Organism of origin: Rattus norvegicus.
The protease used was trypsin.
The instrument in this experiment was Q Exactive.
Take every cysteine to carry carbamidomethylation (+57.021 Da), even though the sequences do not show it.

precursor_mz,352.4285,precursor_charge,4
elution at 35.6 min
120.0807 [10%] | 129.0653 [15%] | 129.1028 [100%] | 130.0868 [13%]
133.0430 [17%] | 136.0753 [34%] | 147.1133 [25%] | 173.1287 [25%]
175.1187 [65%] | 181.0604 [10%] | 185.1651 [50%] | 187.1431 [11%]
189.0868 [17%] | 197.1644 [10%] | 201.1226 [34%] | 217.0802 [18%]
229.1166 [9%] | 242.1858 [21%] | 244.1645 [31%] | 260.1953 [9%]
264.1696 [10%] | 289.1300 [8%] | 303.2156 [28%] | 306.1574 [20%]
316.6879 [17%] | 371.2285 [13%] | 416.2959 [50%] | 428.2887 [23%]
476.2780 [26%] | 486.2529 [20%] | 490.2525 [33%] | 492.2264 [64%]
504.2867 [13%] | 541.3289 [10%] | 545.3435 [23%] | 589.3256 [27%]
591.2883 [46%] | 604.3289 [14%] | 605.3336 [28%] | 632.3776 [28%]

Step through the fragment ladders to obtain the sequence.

With m/z 352.4285 and charge 4+, the precursor has a neutral mass of 1405.685 Da.

Reading the y ions from the C-terminus, with water plus a proton (19.018) as the start:
y1 175.1187: +156.1009 = R
y2 303.2156: +128.0969 = K
y3 416.2959: +113.0803 = L/I
y4 545.3435: +129.0476 = E
y5 632.3776: +87.0341 = S
Delta (MH+ - last y): 774.31 = unidentified residues

Series: b; read from: N-terminus; start: a proton (1.007):
b2 242.1858: +241.1785 = tentatively K + L/I, order unknown
b3 371.2285: +129.0427 = E
b4 486.2529: +115.0244 = D

The complement of y 632.3776 lies 289.07 from b 486.2529: tentatively C(+57.02) + E, order unknown

Partial sequence: <gap 241.1785>ED<gap 289.07>SELKR. L stands for leucine or isoleucine, which have the same mass.

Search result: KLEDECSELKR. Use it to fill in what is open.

- KL: calculated 241.179, observed 241.1785
- EC[+57.0215]: calculated 289.073, observed 289.07
Total: 1405.687 Da calculated, 1405.685 Da from the precursor.

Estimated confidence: very strong
Peak identities:
- 175.1187: y1
- 416.2959: y3
- 632.3776: y5
- 303.2156: y2
- 545.3435: y4
- 242.1858: b2
- 486.2529: b4
- 133.0430: immonium C(cam)
- 316.6879: y5++
- 371.2285: b3
- 264.1696: y4-H2O++